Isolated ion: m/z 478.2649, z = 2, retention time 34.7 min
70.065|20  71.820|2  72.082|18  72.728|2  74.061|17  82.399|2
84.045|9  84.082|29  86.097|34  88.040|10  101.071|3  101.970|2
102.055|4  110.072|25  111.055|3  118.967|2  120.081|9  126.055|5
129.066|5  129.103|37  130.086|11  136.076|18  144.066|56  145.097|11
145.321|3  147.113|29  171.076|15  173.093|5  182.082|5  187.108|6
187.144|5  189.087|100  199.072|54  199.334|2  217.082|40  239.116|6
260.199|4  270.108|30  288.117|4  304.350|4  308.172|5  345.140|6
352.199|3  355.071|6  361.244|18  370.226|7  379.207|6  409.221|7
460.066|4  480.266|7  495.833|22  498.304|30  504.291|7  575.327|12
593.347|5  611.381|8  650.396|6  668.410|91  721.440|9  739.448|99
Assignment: DTAGIHTLK
Confidence: confident
Alternatives: none
Elemental formula: C41H70N12O14 | Calculated monoisotopic mass: 954.5134 Da | Matched intensity: 75% | Cleavages seen: 7 of 8 | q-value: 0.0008 | Source protein: Sulfate transporter (SLC26A2, P50443) | Species: Homo sapiens | Residues the ladder does not order: D1-T2
Identified fragments: 189.09 a2; 739.45 y7; 668.41 y6; 199.07 b2-H2O; 217.08 b2; 129.10 y1-H2O; 86.10 imm(L/I); 270.11 b3-H2O; 498.30 y4; 84.08 imm(K-NH3); 147.11 y1; 110.07 imm(H); 361.24 y3; 74.06 imm(T); 145.10 internal-TA-CO; 130.09 y1-NH3; 88.04 a1; 721.44 y7-H2O; 611.38 y5; 409.22 internal-GIHT; 370.23 y7++; 345.14 b4; 379.21 internal-AGIH; 239.12 internal-HT; 650.40 y6-H2O; 308.17 internal-GIH; 129.07 internal-AG; 173.09 internal-TA; 260.20 y2; 288.12 b3; 101.07 internal-AG-CO; 352.20 internal-IHT

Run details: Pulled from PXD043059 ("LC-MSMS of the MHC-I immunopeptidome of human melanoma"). The sample under study is from Homo sapiens. Experimental condition: extract: MHC class I immunoprecipitated peptides. Prep note: protease digestion skipped. Acquisition was done on orbitrap.